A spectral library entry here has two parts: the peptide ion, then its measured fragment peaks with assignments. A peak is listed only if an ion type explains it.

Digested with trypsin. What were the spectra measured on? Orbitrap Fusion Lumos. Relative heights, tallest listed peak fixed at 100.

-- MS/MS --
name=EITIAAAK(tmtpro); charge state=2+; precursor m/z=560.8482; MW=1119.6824
#m/z, интенсивность, отнесение
185.128, 4, internal IA
215.139, 45, a2
225.123, 12, b2-H2O
243.133, 22, b2
256.166, 2, internal IAA
268.165, 3, internal TIA-H2O
286.176, 12, internal TIA
305.215, 5, cleaved tag
326.170, 57, b3-H2O
344.181, 32, b3
357.212, 4, internal TIAA
439.254, 14, b4-H2O
451.320, 56, y1
510.290, 5, b5-H2O
522.357, 80, y2
528.302, 3, b5
593.394, 77, y3
664.431, 100, y4
777.514, 14, y5
878.563, 8, y6
Confidence: 99%

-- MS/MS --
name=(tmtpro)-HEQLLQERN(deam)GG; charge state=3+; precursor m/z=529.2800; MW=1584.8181
#m/z, интенсивность, отнесение
221.641, 18, b1^2+
286.162, 25, b2^2+
305.215, 8, cleaved tag
350.191, 100, b3^2+
398.220, 6, b4-NH3^2+
401.178, 8, internal ERN(deam)
404.190, 8, y4
406.733, 15, b4^2+
414.280, 11, a1
442.274, 69, b1
533.232, 14, y5
571.317, 43, b2
644.264, 12, y6-NH3
661.292, 38, y6
699.373, 14, b3
774.374, 42, y7
887.457, 30, y8
998.492, 13, y9-NH3
1015.516, 11, y9
Confidence: 95%

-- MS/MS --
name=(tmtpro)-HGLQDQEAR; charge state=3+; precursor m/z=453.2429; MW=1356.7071
#m/z, интенсивность, отнесение
175.119, 71, y1
221.640, 100, b1^2+
246.157, 35, y2
250.150, 53, b2^2+
305.215, 30, cleaved tag
364.672, 14, y6-H2O^2+
375.200, 18, y3
414.279, 18, a1
428.235, 14, b5^2+
442.274, 35, b1
499.294, 71, b2
503.257, 36, y4
612.380, 22, b3
618.285, 33, y5
729.320, 31, y6-NH3
746.343, 34, y6
916.453, 19, y8
Confidence: 99%